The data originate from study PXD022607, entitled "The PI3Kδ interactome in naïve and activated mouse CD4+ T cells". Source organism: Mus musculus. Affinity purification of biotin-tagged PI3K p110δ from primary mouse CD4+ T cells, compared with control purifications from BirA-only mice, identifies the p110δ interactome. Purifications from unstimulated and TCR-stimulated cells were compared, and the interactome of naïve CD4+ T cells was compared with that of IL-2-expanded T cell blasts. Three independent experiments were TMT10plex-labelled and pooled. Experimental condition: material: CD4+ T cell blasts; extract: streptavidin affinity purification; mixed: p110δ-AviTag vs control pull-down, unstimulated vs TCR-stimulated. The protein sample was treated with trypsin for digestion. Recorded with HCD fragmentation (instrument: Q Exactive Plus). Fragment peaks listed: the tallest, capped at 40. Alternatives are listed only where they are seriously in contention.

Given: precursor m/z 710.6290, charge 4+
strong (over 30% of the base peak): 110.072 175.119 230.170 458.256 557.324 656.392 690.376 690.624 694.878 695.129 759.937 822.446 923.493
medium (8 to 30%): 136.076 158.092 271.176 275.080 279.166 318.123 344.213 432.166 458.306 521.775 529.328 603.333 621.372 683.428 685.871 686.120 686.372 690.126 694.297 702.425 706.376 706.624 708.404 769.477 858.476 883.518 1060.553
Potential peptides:
* (+229.16)-NNVVINYK(+229.16)DM(+15.99)NHTNSYGIIR	very high
Chemical formula: C118[13C]8H201N33[15N]2O37S
Precursor mass error: +0.6 ppm
Bonds covered: 15 of 19
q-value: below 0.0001
Neutral mass: 2838.487 Da
Ion assignments: [(110.072, "immonium H"), (136.076, "immonium Y"), (158.092, "y1-NH3+"), (175.119, "y1+"), (230.170, "intact tag"), (271.176, "y2-NH3+"), (344.213, "b1+"), (458.256, "b2+"), (458.306, "y4+"), (521.775, "y9-H2O++"), (529.328, "a3+"), (557.324, "b3+"), (621.372, "y5+"), (656.392, "b4+"), (702.425, "b8++"), (706.376, "p-NH3++++"), (706.624, "p-NH3++++ isotope"), (708.404, "y6+"), (759.937, "b9++"), (769.477, "b5+"), (822.446, "y7+"), (883.518, "b6+"), (923.493, "y8+"), (1060.553, "y9+")]